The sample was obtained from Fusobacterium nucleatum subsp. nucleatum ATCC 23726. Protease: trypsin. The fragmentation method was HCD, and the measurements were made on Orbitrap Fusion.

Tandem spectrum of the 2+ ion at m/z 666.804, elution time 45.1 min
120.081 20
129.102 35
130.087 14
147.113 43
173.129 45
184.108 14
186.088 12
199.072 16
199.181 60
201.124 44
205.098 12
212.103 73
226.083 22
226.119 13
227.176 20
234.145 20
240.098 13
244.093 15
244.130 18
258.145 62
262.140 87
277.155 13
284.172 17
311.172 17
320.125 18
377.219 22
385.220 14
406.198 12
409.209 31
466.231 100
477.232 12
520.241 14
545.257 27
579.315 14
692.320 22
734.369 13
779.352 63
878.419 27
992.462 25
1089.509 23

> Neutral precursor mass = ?
1331.593 Da, obtained as 2 × (m/z − 1.00728).

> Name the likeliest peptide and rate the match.
ENPNVSFC[Carbamidomethyl]THK [0.99]

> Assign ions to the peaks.
147.113 (y1), 284.172 (y2), 385.220 (y3), 545.257 (y4), 692.320 (y5), 779.352 (y6), 878.419 (y7), 992.462 (y8), 1089.509 (y9), 244.093 (b2), 129.102 (y1-H2O), 130.087 (y1-NH3), 226.083 (b2-H2O), 311.172 (internal-PNV), 120.081 (imm F)